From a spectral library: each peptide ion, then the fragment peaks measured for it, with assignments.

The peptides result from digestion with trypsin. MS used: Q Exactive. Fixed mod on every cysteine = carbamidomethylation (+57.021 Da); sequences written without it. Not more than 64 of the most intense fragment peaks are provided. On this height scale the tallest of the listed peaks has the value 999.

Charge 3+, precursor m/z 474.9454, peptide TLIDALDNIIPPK
341.218 : 999 y3
187.144 : 448 a2
244.166 : 429 y2
215.139 : 202 b2
147.113 : 148 y1
120.081 : 147
454.302 : 130 y4
229.118 : 98 internal ID
383.192 : 89
226.155 : 86 y2-H2O
401.203 : 77
200.139 : 73
300.156 : 59 internal IDA
211.144 : 46 internal IP
126.055 : 45
129.102 : 42 y1-H2O
496.276 : 42 b5-H2O
130.086 : 41 y1-NH3
323.207 : 37 y3-H2O
201.123 : 35 internal ID-CO
183.149 : 35 internal IP-CO
113.741 : 34
514.288 : 34 b5
100.755 : 31
148.562 : 30
732.912 : 30
136.076 : 28
343.160 : 27 internal LDN
183.113 : 25
100.758 : 25
230.077 : 23 internal DN
100.753 : 23
310.211 : 23 b3-H2O
415.182 : 22 internal DALD
276.811 : 22
195.113 : 22 internal PP
157.134 : 22
245.932 : 21
255.134 : 21
575.807 : 20
143.118 : 20
1128.614 : 20
151.437 : 19
167.118 : 19 internal PP-CO
211.860 : 19
129.417 : 18
328.223 : 18 b3
101.072 : 18
170.060 : 18
147.116 : 18
208.503 : 18
361.431 : 17
199.181 : 17
213.475 : 17
Match confidence: high

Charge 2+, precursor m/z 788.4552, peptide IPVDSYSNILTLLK
169.134 : 999 internal PV-CO
197.129 : 494 internal PV
1266.695 : 467 y11
312.155 : 387 internal PVD
211.144 : 380 b2
183.149 : 276 a2
147.113 : 265 y1
1365.763 : 230 y12
901.571 : 213 y8
129.102 : 212 y1-H2O
304.330 : 191
1151.665 : 178 y10
136.076 : 171 immonium Y
130.087 : 159 y1-NH3
260.197 : 158 y2
1064.633 : 124 y9
1072.532 : 116
876.408 : 74 b8
120.081 : 73
989.493 : 72 b9
587.413 : 71 y5
474.328 : 64 y4
399.187 : 59 internal PVDS
215.139 : 59 internal LT
373.281 : 57 y3
814.540 : 47 y7
272.172 : 46
331.220 : 46
175.120 : 45
328.223 : 43 internal ILT
160.110 : 40
124.856 : 39
814.480 : 39
113.739 : 38
536.260 : 38
159.092 : 37
113.735 : 37
831.388 : 36
148.550 : 36
125.626 : 35
295.775 : 34
1078.580 : 34
278.143 : 34
588.450 : 34
155.082 : 34
534.256 : 33
129.410 : 33
148.554 : 33
380.665 : 33
407.450 : 33
381.178 : 32
206.663 : 32
149.194 : 32
610.484 : 32
125.281 : 32
261.152 : 31
235.331 : 31
477.287 : 31
148.559 : 30
136.907 : 30
125.208 : 29
216.076 : 29
139.382 : 27
Match confidence: high

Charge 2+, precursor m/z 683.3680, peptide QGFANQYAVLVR
120.081 : 999 immonium F
720.441 : 591 y6
251.068 : 493
557.377 : 490 y5
962.542 : 480 y8
1033.579 : 465 y9
175.119 : 465 y1
316.129 : 377 b3-NH3
387.271 : 366 y3
168.077 : 360 b2-H2O
333.156 : 353 b3
186.087 : 338 b2
666.236 : 328
848.499 : 293 y7
486.340 : 266 y4
101.071 : 231 a1
472.229 : 225
136.076 : 190 immonium Y
178.159 : 188
110.072 : 176
288.134 : 166
629.268 : 163 b6-NH3
1180.648 : 155 y10
237.123 : 143
274.187 : 139 y2
221.165 : 134
129.102 : 130
315.145 : 128 b3-H2O
387.166 : 125 b4-NH3
158.093 : 113 a2
243.109 : 108 internal NQ
169.061 : 103 b2-NH3
831.472 : 100 y7-NH3
257.160 : 98 y2-NH3
501.209 : 97 b5-NH3
141.066 : 94
1237.665 : 92 y11
674.362 : 88 precursor-H2O^2
359.171 : 86
176.020 : 83
304.343 : 77
456.188 : 74
161.132 : 72
177.102 : 71 internal GF-CO
945.512 : 69 y8-NH3
219.113 : 68 internal FA
471.226 : 68
191.118 : 66 internal FA-CO
928.487 : 65
386.182 : 64 b4-H2O
140.082 : 61
178.053 : 61
185.165 : 59
1016.551 : 58 y9-NH3
205.097 : 58 internal GF
973.512 : 44
102.055 : 36
484.183 : 36
147.113 : 35
473.214 : 34
429.223 : 33
132.077 : 33
1074.537 : 33 b10-H2O
567.361 : 32
Match confidence: high

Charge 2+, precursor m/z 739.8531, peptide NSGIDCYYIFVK
202.082 : 999 b2
120.081 : 966 immonium F
136.076 : 847 immonium Y
242.150 : 671
129.102 : 593 y1-H2O
147.113 : 553 y1
259.104 : 536 b3
1107.519 : 452 y8
288.203 : 451
174.087 : 442 a2
393.250 : 416 y3
1236.673 : 402
903.505 : 388
157.061 : 336
171.113 : 323 internal GI
175.119 : 302
199.180 : 293
110.072 : 289
244.165 : 286
143.118 : 284 internal GI-CO
790.419 : 279
201.123 : 273 internal ID-CO
131.118 : 270
130.086 : 259 y1-NH3
184.072 : 246 b2-H2O
173.129 : 244
1002.572 : 241
102.055 : 222
229.155 : 213 y2-NH3
689.373 : 208
159.092 : 202
246.181 : 201 y2
992.490 : 196 y7
439.128 : 177 internal DCY
602.192 : 119 internal DCYY
832.459 : 119 y6
243.109 : 117
1073.606 : 117
258.145 : 115 internal SGI
341.218 : 114
278.128 : 112
241.093 : 111 b3-H2O
229.119 : 110 internal ID
227.175 : 107
129.066 : 102
506.334 : 101 y4
215.139 : 99
226.119 : 98
240.134 : 96 internal SGI-H2O
185.165 : 93
405.212 : 92
228.135 : 91
669.396 : 88 y5
183.149 : 88
115.087 : 86
1277.622 : 85 y10
113.740 : 84
141.102 : 82
183.113 : 82
169.097 : 81
235.108 : 81
132.077 : 80
115.051 : 77
226.082 : 75
Match confidence: high

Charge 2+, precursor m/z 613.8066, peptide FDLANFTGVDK
86.097 : 999 immonium L/I
120.081 : 926 immonium F
263.103 : 254 b2
129.102 : 210 y1-H2O
235.108 : 196 a2
204.610 : 179
217.097 : 128
851.425 : 121 y8
780.389 : 117 y7
136.076 : 111
262.140 : 107 y2
110.072 : 106
157.134 : 100 internal LA-CO
418.230 : 96 y4
104.053 : 93
147.113 : 91 y1
130.086 : 79 y1-NH3
519.278 : 79 y5
295.111 : 68
204.603 : 66
102.055 : 65
254.150 : 63
964.510 : 62 y9
101.072 : 60
175.119 : 55
204.629 : 52
376.186 : 38 b3
159.092 : 37
229.119 : 37 internal DL
201.123 : 32 internal DL-CO
666.344 : 32 y6
185.129 : 31 internal LA
204.624 : 30
191.118 : 29
373.172 : 28 internal TGVD
1079.537 : 27 y10
204.633 : 25
197.129 : 23
173.129 : 22
185.165 : 21
148.560 : 20
172.294 : 20
100.753 : 19
262.118 : 19 internal NF
113.741 : 19
240.645 : 19
240.134 : 19
356.197 : 19
228.134 : 18
89.872 : 18
389.182 : 18
183.113 : 18
1184.312 : 18
798.455 : 17
537.873 : 17
249.160 : 17
394.866 : 17
113.743 : 16
1151.316 : 16
314.023 : 16
345.585 : 16
171.113 : 16
1076.274 : 16
203.147 : 16
Match confidence: high